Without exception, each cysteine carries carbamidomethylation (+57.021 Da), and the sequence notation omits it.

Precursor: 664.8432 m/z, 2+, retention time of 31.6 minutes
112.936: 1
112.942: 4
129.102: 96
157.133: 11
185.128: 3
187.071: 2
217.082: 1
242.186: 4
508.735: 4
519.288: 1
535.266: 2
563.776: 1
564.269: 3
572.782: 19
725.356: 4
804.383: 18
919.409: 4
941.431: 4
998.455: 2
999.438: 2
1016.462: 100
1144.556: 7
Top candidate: KAIPDLWEDNK, 90%
Monoisotopic mass: 1327.6772 Da | Matched intensity: 82% | Protein: (rape) hypothetical protein (DARMORV10_C08P37010.1, A0A816UGX0) | Taxon: Brassica napus | Neutral mass: 1327.672 Da | Residues whose order the peaks leave open: K1-I3, L6-K11
Fragment annotation:
129.10: y1-H2O
157.13: AI-CO internal
185.13: AI internal
508.74: y8++
804.38: y6
919.41: y7
998.46: y8-H2O
999.44: y8-NH3
1016.46: y8

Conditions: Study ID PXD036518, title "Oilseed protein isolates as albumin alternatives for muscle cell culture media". Experimental condition: organism: Glycine max; material: soybean protein isolate; extract: alkaline extraction, acid precipitation, soluble at pH 7.2, ultrafiltration 3 kDa. Protein digestion was performed with trypsin. The spectra come from Orbitrap Exploris 480, and fragmentation was by HCD.